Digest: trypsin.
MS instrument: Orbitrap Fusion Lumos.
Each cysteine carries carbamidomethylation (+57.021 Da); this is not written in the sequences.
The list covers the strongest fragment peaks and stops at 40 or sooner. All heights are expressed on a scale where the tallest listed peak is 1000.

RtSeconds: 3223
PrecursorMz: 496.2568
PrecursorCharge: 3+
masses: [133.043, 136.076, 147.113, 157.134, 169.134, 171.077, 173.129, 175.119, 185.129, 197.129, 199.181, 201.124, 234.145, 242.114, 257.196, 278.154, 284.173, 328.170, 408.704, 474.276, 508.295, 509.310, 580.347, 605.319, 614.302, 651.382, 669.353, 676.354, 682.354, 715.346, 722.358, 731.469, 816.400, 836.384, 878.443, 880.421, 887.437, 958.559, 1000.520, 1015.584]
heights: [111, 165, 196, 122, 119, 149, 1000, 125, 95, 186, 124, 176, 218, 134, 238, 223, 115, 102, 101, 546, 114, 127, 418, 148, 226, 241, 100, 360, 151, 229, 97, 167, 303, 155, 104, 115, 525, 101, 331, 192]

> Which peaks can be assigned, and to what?
y1 +K at 147.113, y2 +M at 278.154, y4 +PV at 474.276, y5 +M at 605.319, y6 +A at 676.354, y7 +C at 836.384, b5 at 509.310, b6 +A at 580.347, b7 +A at 651.382, int(MPV) at 328.170, immonium C(cam) at 133.043

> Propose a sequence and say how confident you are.
1) SPKPVAACAMPVMK (0.99)
Apparently also in the isolation window: STAILLATTSGHSAR/3 at m/z 495.94, with y1 at 175.119, y6 at 614.302, y7 at 715.346, y8 at 816.400, y9 at 887.437, y10 at 1000.520